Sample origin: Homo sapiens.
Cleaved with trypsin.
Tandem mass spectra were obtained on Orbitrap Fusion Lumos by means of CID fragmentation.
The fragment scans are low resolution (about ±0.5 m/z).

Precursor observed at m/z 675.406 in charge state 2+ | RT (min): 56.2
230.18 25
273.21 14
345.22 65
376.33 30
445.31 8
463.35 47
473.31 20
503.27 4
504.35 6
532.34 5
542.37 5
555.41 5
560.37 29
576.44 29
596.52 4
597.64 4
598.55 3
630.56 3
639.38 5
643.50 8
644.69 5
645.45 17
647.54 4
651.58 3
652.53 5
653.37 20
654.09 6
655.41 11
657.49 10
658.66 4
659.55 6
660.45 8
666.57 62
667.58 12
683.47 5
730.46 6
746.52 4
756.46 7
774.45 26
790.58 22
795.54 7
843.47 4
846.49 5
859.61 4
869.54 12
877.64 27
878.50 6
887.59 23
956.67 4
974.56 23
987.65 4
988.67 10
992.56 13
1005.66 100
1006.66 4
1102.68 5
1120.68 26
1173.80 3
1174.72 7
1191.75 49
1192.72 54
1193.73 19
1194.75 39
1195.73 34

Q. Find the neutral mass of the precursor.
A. The value is 1348.797 Da, the product of (m/z − 1.00728) and 2.

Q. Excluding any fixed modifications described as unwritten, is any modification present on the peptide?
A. Yes. Present: a TMT 6/10/11-plex tag on the N-terminus and a TMT 6/10/11-plex tag on K8.

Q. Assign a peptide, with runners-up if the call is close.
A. (tmt)-DQSLTLSK(tmt) (99%)

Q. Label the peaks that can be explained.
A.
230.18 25 none
273.21 14 none
345.22 65 b1
376.33 30 y1
445.31 8 none
463.35 47 y2
473.31 20 b2
503.27 4 y7++
504.35 6 none
532.34 5 a3
542.37 5 b3-H2O
555.41 5 none
560.37 29 b3
576.44 29 y3
596.52 4 none
597.64 4 none
598.55 3 none
630.56 3 none
639.38 5 none
643.50 8 none
644.69 5 none
645.45 17 a4
647.54 4 none
651.58 3 none
652.53 5 none
653.37 20 none
654.09 6 none
655.41 11 b4-H2O
657.49 10 none
658.66 4 none
659.55 6 y4-H2O
660.45 8 y4-NH3
666.57 62 prec-H2O++
667.58 12 none
683.47 5 none
730.46 6 none
746.52 4 a5
756.46 7 b5-H2O
774.45 26 b5
790.58 22 y5
795.54 7 none
843.47 4 none
846.49 5 none
859.61 4 none
869.54 12 b6-H2O
877.64 27 y6
878.50 6 y6 isotope
887.59 23 b6
956.67 4 b7-H2O
974.56 23 b7
987.65 4 y7-H2O
988.67 10 y7-NH3
992.56 13 none
1005.66 100 y7
1006.66 4 y7 isotope
1102.68 5 none
1120.68 26 none
1173.80 3 none
1174.72 7 none
1191.75 49 none
1192.72 54 none
1193.73 19 none
1194.75 39 none
1195.73 34 none

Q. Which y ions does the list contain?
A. y1, y2, y3, y5, y6 and y7.

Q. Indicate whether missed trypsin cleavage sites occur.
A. It has none.

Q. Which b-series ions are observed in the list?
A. b1, b2, b3, b5, b6 and b7.